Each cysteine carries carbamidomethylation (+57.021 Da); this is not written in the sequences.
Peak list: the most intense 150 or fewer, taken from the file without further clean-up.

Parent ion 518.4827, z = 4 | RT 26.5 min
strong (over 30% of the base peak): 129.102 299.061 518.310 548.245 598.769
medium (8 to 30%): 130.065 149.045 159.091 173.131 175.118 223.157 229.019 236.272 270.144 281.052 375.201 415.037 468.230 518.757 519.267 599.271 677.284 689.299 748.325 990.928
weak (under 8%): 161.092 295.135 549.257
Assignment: KSPSSDSWTCADTSTERR (90%)
Mods: only the fixed ones | Elemental formula: C82H131N27O34S | Precursor mass error: -2.7 ppm | Bond coverage: 5 of 17 | Protein match: ADP-ribosylation factor GTPase-activating protein 1 (ARFGAP1, Q8N6T3) | Residues: 342-359 | Measured neutral mass: 2069.902 Da
Fragment matches: y1 (175.12); y6^2 (375.20); y8^2 (468.23); y9^2 (548.25); y10^2 (598.77); Imm-W (159.09); y10^2 iso1 (599.27)

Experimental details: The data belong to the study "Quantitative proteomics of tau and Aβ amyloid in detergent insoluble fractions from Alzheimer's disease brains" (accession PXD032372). Derived from Homo sapiens. Sample conditions: material: frontal cortex; clinical group: Alzheimer's disease. Protein cleavage by trypsin. Acquired on Orbitrap Eclipse with HCD.